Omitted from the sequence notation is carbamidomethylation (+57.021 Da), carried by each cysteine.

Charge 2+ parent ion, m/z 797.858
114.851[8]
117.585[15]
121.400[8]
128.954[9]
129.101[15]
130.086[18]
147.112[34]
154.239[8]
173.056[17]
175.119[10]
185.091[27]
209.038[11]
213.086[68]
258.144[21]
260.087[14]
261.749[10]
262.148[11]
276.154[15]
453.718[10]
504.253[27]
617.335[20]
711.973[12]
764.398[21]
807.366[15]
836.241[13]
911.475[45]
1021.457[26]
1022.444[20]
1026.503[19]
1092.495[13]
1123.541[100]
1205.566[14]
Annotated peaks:
- y9, 1123.541
- internal PD, 213.086
- y7, 911.475
- y4, 504.253
- internal SP, 185.091
- y6, 764.398
- y5, 617.335
- y8, 1026.503
- b2, 173.056
- b3, 260.087
- y2, 262.148
- y1, 175.119
Peptide: DGSPDPDFFLNQSR - 99%
Formula: C69H99N19O25 | Calculated monoisotopic mass: 1593.7059 Da | Intensity explained: 56% | Bond coverage: 10 of 13 | Organism: Nitrospira moscoviensis | Measured neutral mass: 1593.701 Da | Residues the ladder does not order: D1-G2, P4-D5, N11-Q12

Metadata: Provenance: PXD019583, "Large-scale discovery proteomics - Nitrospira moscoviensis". The biological source of the sample is Nitrospira moscoviensis. Experimental condition: run type: fraction series; strain: M-1; genome: NZ_CP011801.1; material: cells; medium: NOB mineral salts medium with nitrite; setting: membrane bioreactor, steady state; extract: soluble protein fraction, high pH reversed-phase fractionated; fraction: high pH fraction 3. Digestion enzyme: trypsin. The instrument used was Q Exactive.